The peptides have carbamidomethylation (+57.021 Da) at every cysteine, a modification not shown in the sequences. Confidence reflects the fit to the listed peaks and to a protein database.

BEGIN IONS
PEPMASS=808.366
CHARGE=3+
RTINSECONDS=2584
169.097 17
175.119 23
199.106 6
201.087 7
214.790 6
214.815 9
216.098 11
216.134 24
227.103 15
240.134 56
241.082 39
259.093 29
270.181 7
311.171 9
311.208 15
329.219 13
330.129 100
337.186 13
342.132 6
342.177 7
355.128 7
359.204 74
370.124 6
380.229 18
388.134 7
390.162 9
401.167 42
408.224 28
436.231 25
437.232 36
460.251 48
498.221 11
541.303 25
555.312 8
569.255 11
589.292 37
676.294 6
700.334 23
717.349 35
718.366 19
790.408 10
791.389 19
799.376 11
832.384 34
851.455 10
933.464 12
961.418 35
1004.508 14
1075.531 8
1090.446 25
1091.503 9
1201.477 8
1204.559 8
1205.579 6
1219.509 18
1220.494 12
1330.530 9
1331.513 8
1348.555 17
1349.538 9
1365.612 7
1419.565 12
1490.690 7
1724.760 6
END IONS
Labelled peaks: y1 175.119, b2-NH3 199.106, internal-AE 201.087, internal-SQ 216.098, b2 216.134, internal-PE 227.103, internal-EE-H2O 241.082, internal-EE 259.093, b3-H2O 311.208, b3 329.219, internal-AEE 330.129, y3-NH3 342.177, y3 359.204, internal-EEE-H2O 370.124, internal-EEE 388.134, internal-PEY 390.162, internal-AAEE 401.167, y4 460.251, b5 555.312, y5 589.292, internal-PEYSQA 676.294, y6-NH3 700.334, y6 717.349, b6 718.366, y7 832.384, b8 933.464, y8 961.418, b9 1004.508, b10 1075.531, y9 1090.446, y10-H2O 1201.477, y10 1219.509, y11-H2O 1330.530, y11-NH3 1331.513, y11 1348.555, y12 1419.565
Candidates:
* SKLPEYSQAAEEEEDQETPSR (confidence 99%)
Mods: none
Calculated mass: 2422.0772 Da
Share of listed intensity explained: 67%
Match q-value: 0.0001
Protein match: MKIAA0670 protein (Acin1, Q80TU6)
Location: 176-196

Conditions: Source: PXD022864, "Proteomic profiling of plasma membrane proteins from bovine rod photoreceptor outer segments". Species listed for the study: Bos taurus and Mus musculus. Sample details: material: retina serial section; section number: 6. Protease used: trypsin. Which instrument and fragmentation? Q Exactive HF and HCD.